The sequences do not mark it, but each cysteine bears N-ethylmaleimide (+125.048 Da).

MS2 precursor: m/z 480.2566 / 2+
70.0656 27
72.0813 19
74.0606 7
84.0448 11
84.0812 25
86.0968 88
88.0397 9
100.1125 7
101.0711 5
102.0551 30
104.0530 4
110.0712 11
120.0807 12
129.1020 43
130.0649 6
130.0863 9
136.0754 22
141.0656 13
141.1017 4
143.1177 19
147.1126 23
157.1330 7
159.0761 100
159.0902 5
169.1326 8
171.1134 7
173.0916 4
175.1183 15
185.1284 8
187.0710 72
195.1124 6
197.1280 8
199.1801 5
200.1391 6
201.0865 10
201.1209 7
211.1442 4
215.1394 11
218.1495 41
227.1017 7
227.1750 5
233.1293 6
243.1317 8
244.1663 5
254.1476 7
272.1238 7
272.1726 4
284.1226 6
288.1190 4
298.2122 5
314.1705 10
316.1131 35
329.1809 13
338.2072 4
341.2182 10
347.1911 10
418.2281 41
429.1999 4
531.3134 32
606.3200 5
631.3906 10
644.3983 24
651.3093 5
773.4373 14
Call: DAELIAEAK
Assignment confidence: 0.99
Lower-ranked matches: n/a
Monoisotopic mass: 958.4971 Da
Error: +1.6 ppm
Protein match: Dystrophin (Dmd, P11530)
Protein positions: 3547-3555
Organism: Rattus norvegicus
Measured neutral mass: 958.499 Da
Order taken from the database: D1-A2
Assignments: {"y(1)": 147.1126, "y(2)": 218.1495, "y(3)": 347.1911, "y(4)": 418.2281, "y(5)": 531.3134, "y(6)": 644.3983, "y(7)": 773.4373, "b(2)": 187.0710, "b(3)": 316.1131, "b(4)": 429.1999, "y(1)-H2O": 129.1020, "y(1)-NH3": 130.0863, "y(2)-H2O": 200.1391, "y(2)-NH3": 201.1209, "y(3)-H2O": 329.1809, "a(1)": 88.0397, "a(2)": 159.0761, "a(3)": 288.1190, "int. IA-CO": 157.1330, "int. AE-CO": 173.0916, "int. IA": 185.1284, "int. LI-CO": 199.1801, "int. AE": 201.0865, "int. EL-CO": 215.1394, "int. LI": 227.1750, "int. EL": 243.1317, "int. AEA": 272.1238, "int. LIA": 298.2122, "int. AEL": 314.1705, "E-H2O immonium": 84.0448, "K-NH3 immonium": 84.0812, "L/I immonium": 86.0968, "E immonium": 102.0551}

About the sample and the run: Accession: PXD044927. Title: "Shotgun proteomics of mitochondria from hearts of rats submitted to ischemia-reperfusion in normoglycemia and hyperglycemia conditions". Organism(s): Rattus norvegicus. Study of how hyperglycemia affects heart sensitivity to ischemia-reperfusion. Isolated rat hearts were perfused ex vivo with normoglycemic or hyperglycemic Krebs-Henseleit buffer and submitted to ischemia-reperfusion, and cardiac mitochondria were analysed by label-free shotgun proteomics. Sample conditions: material: cardiac mitochondria; treatment: ex vivo ischemia-reperfusion; medium: hyperglycemic Krebs-Henseleit buffer. Cleavage enzyme: trypsin. For these measurements the instrument was Q Exactive HF.